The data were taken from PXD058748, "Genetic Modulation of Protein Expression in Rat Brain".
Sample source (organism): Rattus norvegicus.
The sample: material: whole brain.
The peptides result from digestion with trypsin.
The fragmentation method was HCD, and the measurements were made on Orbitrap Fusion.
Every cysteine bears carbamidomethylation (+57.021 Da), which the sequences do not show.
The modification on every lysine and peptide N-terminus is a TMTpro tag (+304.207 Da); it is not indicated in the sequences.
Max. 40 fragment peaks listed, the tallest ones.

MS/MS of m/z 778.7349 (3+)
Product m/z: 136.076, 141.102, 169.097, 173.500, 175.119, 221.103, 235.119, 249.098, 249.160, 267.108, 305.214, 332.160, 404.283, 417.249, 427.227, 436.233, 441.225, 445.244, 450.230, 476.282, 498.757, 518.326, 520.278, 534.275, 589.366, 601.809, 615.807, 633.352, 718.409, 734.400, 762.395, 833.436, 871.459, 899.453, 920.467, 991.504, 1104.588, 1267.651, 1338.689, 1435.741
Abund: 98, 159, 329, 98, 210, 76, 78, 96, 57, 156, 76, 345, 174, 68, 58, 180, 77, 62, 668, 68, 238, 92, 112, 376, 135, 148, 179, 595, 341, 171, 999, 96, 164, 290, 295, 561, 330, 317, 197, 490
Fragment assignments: y(1) 175.119, y(4) 476.282, y(5) 589.366, y(6) 718.409, y(7) 833.436, y(8) 920.467, y(9) 991.504, y(10) 1104.588, y(11) 1267.651, y(12) 1338.689, y(13) 1435.741, b(1) 404.283, b(2) 518.326, b(3) 633.352, b(4) 762.395, b(5) 899.453, b(5) 2+ 450.230, b(6) 2+ 498.757, b(7) 2+ 534.275, b(8) 2+ 615.807, b(5)-H2O 2+ 441.225, a(4) 734.400, a(5) 871.459, int(PA-CO) 141.102, int(PA) 169.097, int(HP) 235.119, int(EH-H2O) 249.098, int(EH) 267.108, int(PAY) 332.160, int(PAYL) 445.244, imm Y 136.076, tag ion 305.214
Call: VNDEHPAYLASDEITTVR (99%)
Modifications: only the fixed ones
Calculated monoisotopic mass: 2333.1824 Da
Share of listed intensity explained: 91%
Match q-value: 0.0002
Protein's organism: Rattus norvegicus
Measured neutral mass: 2333.183 Da